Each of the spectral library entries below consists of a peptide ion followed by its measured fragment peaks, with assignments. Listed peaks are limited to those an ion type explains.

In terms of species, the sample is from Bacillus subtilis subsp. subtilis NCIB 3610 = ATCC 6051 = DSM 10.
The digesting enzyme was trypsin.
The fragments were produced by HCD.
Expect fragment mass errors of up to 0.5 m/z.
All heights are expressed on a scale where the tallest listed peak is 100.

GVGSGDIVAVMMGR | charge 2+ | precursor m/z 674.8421
214.17 11 b3 or y2-H2O
232.10 17 y2
283.17 9 b4-H2O
301.15 8 b4
363.12 16 y3
455.16 18 b6-H2O
473.09 8 b6
494.17 45 y4
495.09 9 y4+i
568.10 11 b7-H2O or y11²⁺
586.17 10 b7
593.17 33 y5
664.20 89 y6
665.36 26 y6+i
756.34 7 b9
763.26 100 y7
764.29 31 y7+i
876.38 33 y8
877.48 9 y8+i
991.47 18 y9
1048.50 33 y10
1049.47 15 y10+i
1135.43 16 y11
1192.59 40 y12
1193.61 18 y12+i
Assignment confidence: confident, 99%

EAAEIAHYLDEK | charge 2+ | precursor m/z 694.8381
201.04 88 b2
244.16 14 a3
254.04 32 b3-H2O
272.17 54 b3
276.19 100 y2
383.18 63 b4-H2O
391.13 37 y3
392.17 14 y3+i
401.04 48 b4
438.17 20 y7²⁺
496.21 16 b5-H2O
504.14 48 y4
514.14 14 b5
594.76 16 y10²⁺
630.31 19 y11²⁺
667.17 66 y5
668.16 18 y5+i
685.83 84 parent-H2O²⁺
704.24 27 b7-H2O
722.17 26 b7
804.28 64 y6
805.26 22 y6+i
875.29 91 y7
876.34 19 y7+i
988.49 38 y8
989.42 19 y8+i
998.51 16 b9
1095.35 22 b10-H2O
1113.45 24 b10
1117.38 19 y9
1188.58 38 y10
Assignment confidence: confident, 99%

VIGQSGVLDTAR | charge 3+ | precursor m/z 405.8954
246.12 15 y2
330.10 12 y3-NH3
347.23 66 y3
366.11 10 y7²⁺
444.17 12 y4-H2O
462.19 100 y4
463.22 20 y4+i
542.22 11 b6
557.22 9 y5-H2O
575.22 71 y5
576.27 18 y5+i
641.30 19 b7
731.31 10 y7
818.39 9 y8
Assignment confidence: confident, 99%